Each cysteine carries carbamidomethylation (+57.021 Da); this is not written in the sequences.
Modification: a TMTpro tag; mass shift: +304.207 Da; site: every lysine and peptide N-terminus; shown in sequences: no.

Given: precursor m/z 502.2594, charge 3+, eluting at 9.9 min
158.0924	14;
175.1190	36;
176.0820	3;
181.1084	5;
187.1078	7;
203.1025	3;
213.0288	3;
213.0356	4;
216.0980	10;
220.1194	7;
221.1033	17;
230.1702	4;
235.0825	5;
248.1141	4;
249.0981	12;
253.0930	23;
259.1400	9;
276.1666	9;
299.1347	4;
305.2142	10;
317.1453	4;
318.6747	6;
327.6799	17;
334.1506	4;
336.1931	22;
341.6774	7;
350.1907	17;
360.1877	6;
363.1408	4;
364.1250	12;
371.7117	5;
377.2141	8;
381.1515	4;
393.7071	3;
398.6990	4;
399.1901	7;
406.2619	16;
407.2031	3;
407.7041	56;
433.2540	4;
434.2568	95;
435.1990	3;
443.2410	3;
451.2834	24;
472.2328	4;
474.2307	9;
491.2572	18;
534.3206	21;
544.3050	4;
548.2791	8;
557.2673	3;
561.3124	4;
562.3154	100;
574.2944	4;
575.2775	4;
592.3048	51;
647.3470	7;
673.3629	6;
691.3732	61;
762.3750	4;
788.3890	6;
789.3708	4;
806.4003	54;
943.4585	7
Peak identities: 158.0924 = y1-NH3, 175.1190 = y1, 203.1025 = TT internal, 216.0980 = TN internal, 253.0930 = HD internal, 259.1400 = y2-NH3, 276.1666 = y2, 299.1347 = TNT-H2O internal, 305.2142 = tag ion, 317.1453 = TNT internal, 341.6774 = b3-NH3²⁺, 350.1907 = b3²⁺, 360.1877 = y3-NH3, 377.2141 = y3, 381.1515 = QHD internal, 398.6990 = b4-H2O²⁺, 399.1901 = b4-NH3²⁺, 406.2619 = a1, 407.7041 = b4²⁺, 434.2568 = b1, 472.2328 = y8²⁺, 474.2307 = y4-NH3, 491.2572 = y4, 534.3206 = a2, 544.3050 = b2-H2O, 562.3154 = b2, 574.2944 = y5-H2O, 575.2775 = y5-NH3, 592.3048 = y5, 673.3629 = y6-H2O, 691.3732 = y6, 788.3890 = y7-H2O, 789.3708 = y7-NH3, 806.4003 = y7, 943.4585 = y8
Leading candidate: EQHDVTNTTR, high, 99%
Mods: only the fixed ones; Chemical formula: C55[13C]7H102N18[15N]2O23; Theoretical neutral mass: 1503.7602 Da; Mass error: -2.6 ppm; Cleavages seen: 9 of 9; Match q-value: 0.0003; Order not fixed by the main ion series: none

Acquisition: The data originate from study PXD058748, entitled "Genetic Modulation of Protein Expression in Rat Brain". Biological source: Rattus norvegicus. Conditions of this sample: material: whole brain. Digestion enzyme: trypsin. Setup: Orbitrap Fusion, HCD.